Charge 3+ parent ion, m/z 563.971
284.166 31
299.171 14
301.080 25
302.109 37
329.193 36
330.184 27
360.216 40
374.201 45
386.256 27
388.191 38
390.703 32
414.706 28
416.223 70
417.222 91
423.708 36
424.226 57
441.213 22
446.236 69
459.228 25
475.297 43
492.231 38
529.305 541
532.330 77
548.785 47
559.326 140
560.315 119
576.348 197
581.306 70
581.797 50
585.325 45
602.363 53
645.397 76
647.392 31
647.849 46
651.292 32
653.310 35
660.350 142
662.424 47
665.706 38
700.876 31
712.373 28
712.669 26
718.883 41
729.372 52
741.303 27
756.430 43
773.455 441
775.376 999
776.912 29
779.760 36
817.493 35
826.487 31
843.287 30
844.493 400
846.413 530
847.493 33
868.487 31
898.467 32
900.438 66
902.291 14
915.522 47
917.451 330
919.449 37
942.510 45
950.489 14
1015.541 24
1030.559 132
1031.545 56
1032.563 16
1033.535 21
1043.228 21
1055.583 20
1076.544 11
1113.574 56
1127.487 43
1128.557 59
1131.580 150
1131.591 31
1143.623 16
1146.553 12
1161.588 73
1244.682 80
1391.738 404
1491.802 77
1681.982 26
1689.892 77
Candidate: AQVFLK[hydroxyisobutyryl]AADMLSGPR
Posterior probability: 90%
PTMs: hydroxyisobutyrylation on K6
Chemical formula: C75H124N20O22S
Calculated mass: 1688.8920 Da
Share of listed intensity explained: 68%
Bonds covered: 10 of 14
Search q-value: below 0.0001
Taxon: Mus musculus
Measured neutral mass: 1688.891 Da
Peak labels: 329.193 [y3]; 416.223 [y4]; 529.305 [y5]; 660.350 [y6]; 775.376 [y7]; 388.191 [y7^2]; 846.413 [y8]; 423.708 [y8^2]; 917.451 [y9]; 459.228 [y9^2]; 1131.580 [y10]; 1244.682 [y11]; 1391.738 [y12]; 299.171 [b3]; 446.236 [b4]; 559.326 [b5]; 773.455 [b6]; 844.493 [b7]; 915.522 [b8]; 1030.559 [b9]; 1161.588 [b10]; 581.306 [b10^2]; 414.706 [y8-H2O^2]; 900.438 [y9-NH3]; 1113.574 [y10-H2O]; 756.430 [b6-NH3]; 826.487 [b7-H2O]; 700.876 [b13-H2O^2]; 1689.892 [prec]

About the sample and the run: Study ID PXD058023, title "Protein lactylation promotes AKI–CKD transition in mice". Sampled organism(s): Mus musculus. Experimental condition: material: kidney. Proteins were digested with trypsin. The mass spectrometer used for acquisition was timsTOF Pro. Charge deconvolution was applied to those fragments whose charge was readable.